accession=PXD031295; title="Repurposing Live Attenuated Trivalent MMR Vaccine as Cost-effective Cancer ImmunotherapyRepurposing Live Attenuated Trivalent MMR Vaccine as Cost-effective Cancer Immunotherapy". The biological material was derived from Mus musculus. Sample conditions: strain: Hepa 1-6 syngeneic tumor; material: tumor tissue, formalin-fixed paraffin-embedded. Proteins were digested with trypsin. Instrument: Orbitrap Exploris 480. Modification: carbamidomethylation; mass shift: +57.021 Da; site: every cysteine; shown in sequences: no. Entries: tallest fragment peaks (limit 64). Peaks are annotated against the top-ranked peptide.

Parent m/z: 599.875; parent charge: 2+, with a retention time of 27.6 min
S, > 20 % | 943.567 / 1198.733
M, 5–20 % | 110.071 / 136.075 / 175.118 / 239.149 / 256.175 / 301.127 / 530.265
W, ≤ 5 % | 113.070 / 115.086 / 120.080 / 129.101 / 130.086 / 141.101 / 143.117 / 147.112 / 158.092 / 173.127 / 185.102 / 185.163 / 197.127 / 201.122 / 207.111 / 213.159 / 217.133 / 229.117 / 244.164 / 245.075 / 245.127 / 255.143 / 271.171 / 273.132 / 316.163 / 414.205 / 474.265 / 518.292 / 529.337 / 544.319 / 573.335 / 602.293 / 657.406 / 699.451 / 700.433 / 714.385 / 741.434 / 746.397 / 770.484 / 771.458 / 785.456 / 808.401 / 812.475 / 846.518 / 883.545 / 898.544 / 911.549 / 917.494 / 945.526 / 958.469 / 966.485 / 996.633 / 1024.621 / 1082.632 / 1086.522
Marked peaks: [(175.118, "y1"), (529.337, "y5"), (699.451, "y7"), (846.518, "y8"), (943.567, "y9"), (256.175, "b2"), (741.434, "b7"), (812.475, "b8"), (911.549, "b9"), (1024.621, "b10"), (158.092, "y1-NH3"), (271.171, "y2-NH3"), (1082.632, "y10-NH3"), (239.149, "b2-NH3"), (883.545, "a9"), (996.633, "a10"), (1198.733, "precursor"), (316.163, "internal-PFA"), (120.080, "imm F")]
Peptide call: VRPFAVAAVLR
Match confidence: 0.99
Calculated monoisotopic mass: 1197.7346 Da
Explained intensity: 63%
Backbone bonds with an ion: 8 of 10
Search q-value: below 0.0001
From protein: Phenylalanine--tRNA ligase beta subunit (Farsb, Q9WUA2)
Position in protein: 117-127
Taxon: Mus musculus
Neutral mass: 1197.735 Da
Residues whose order the peaks leave open: V1-R2, A5-V6